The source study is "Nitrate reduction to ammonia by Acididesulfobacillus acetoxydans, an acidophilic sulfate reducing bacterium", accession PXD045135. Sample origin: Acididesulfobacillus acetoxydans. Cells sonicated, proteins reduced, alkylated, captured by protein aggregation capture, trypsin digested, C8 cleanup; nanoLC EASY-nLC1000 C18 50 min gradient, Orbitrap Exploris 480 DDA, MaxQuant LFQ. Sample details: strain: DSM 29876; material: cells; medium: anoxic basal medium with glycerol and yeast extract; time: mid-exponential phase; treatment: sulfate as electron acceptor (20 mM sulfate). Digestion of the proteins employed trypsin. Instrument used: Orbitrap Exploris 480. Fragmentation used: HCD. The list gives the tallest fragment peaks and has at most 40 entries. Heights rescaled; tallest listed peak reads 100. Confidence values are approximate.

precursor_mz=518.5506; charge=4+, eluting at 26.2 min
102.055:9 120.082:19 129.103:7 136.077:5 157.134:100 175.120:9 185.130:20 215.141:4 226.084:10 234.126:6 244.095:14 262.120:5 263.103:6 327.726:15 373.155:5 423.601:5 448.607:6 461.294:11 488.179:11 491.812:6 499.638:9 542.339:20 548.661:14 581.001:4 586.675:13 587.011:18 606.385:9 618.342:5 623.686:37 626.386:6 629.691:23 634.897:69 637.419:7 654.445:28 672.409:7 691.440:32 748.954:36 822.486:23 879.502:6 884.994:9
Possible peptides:
1. AIENFDIGKTNTIPLIRR (prob. 0.99)
Chemical formula: C92H155N27O27
Calculated monoisotopic mass: 2070.1586 Da
Mass error: +7.1 ppm
Cleavages seen: 11 of 17
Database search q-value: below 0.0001
Species: Acididesulfobacillus acetoxydans
Measured neutral mass: 2070.173 Da
Peaks accounted for:
ion	m/z
E immonium	102.06
F immonium	120.08
a2	157.13
y1	175.12
b2	185.13
int(TI)	215.14
int(EN-H2O)	226.08
int(NF-CO)	234.13
int(EN)	244.10
int(NF)	262.12
int(FD)	263.10
y5++	327.73
y11+++	423.60
y12+++	461.29
y8++	491.81
y13+++	499.64
y9++	542.34
y14+++	548.66
y15+++	586.68
y15+++ isotope	587.01
y10++	606.39
y11-NH3++	626.39
y16+++	629.69
y11++	634.90
y5-NH3	637.42
y5	654.45
y12++	691.44
y13++	748.95
y14++	822.49
y15++	879.50